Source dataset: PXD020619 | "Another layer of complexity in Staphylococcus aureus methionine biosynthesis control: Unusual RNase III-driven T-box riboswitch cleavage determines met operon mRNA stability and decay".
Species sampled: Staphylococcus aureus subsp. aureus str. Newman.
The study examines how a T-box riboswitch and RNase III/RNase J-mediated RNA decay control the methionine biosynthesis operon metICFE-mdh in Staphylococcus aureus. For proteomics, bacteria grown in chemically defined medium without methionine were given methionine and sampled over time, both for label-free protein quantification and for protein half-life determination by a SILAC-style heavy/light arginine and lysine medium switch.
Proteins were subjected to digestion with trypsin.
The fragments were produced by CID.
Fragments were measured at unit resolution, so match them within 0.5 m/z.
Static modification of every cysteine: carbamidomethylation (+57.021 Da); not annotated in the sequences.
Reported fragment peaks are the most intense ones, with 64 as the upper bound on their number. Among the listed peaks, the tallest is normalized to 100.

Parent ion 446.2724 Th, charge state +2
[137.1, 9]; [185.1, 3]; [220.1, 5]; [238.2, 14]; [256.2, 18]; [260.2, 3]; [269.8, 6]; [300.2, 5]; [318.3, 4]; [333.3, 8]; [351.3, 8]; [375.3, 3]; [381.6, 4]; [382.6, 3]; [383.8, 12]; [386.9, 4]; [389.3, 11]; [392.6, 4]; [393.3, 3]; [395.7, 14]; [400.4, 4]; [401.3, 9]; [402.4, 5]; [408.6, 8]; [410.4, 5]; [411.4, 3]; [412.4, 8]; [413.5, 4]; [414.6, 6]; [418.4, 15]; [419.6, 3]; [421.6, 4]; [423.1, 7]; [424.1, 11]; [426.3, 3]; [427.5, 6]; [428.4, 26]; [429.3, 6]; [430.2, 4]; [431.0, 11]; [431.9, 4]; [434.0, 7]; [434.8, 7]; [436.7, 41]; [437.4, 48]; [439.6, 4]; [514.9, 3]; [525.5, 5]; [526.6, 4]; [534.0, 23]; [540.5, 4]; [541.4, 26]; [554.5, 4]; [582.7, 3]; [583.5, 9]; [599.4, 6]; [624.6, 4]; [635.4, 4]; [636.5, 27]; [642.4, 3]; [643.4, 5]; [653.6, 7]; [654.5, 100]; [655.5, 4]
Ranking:
#1 TK[+8.0142]LENIR[+10.0083] (99%)
Modifications: a heavy SILAC label on K2 and a heavy SILAC label on R7
Elemental formula: C25[13C]12H68N6[15N]6O12
Calculated monoisotopic mass: 890.5304 Da
Error: -0.2 ppm
Bonds covered: 5 of 6
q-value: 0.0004
Protein's organism: Staphylococcus aureus
Neutral mass: 890.530 Da
Residues the ladder does not order: N5-I6
Identified fragments: 185.1 is y1, 238.2 is b2, 333.3 is b3-H2O, 351.3 is b3, 395.7 is y6²⁺, 412.4 is y3, 437.4 is prec-H2O²⁺, 541.4 is y4, 636.5 is y5-H2O, 654.5 is y5, 655.5 is y5 13C